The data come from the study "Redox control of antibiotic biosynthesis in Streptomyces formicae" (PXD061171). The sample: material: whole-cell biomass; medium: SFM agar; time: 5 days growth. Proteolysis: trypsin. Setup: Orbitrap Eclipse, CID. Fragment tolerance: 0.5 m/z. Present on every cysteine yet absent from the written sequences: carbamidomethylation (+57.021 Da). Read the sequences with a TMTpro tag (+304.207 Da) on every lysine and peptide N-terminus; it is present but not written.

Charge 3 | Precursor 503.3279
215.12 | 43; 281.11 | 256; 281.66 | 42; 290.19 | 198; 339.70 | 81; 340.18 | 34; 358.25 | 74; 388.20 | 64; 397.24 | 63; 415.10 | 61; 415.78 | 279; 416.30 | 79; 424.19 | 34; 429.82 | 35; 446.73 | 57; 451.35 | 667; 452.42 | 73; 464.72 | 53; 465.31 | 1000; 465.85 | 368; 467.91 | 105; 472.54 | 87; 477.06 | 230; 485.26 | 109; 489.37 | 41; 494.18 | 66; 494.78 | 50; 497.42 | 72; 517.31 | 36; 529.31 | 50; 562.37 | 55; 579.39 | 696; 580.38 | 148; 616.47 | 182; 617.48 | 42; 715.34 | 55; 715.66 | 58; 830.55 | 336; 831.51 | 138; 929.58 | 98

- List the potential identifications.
  LVVVDVQK (0.99)

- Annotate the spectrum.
  * 290.19 = y2^2+
* 339.70 = y3^2+
* 358.25 = b4^2+
* 388.20 = y4-H2O^2+
* 397.24 = y4^2+
* 415.78 = b5^2+
* 446.73 = y5^2+
* 451.35 = y1
* 452.42 = y1 M+1
* 465.31 = b6^2+
* 489.37 = a2
* 517.31 = b2
* 529.31 = b7^2+
* 562.37 = y2-NH3
* 579.39 = y2
* 580.38 = y2 M+1
* 616.47 = b3
* 617.48 = b3 M+1
* 715.66 = b4
* 830.55 = b5
* 831.51 = b5 M+1
* 929.58 = b6

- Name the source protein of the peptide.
  Cysteine hydrolase (J4032_02870, A0ABY3WIH0), residues 9 to 16; number of other genes with the same peptide: 1.

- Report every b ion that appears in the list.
  b2, b3, b4, b5, b6 and b7.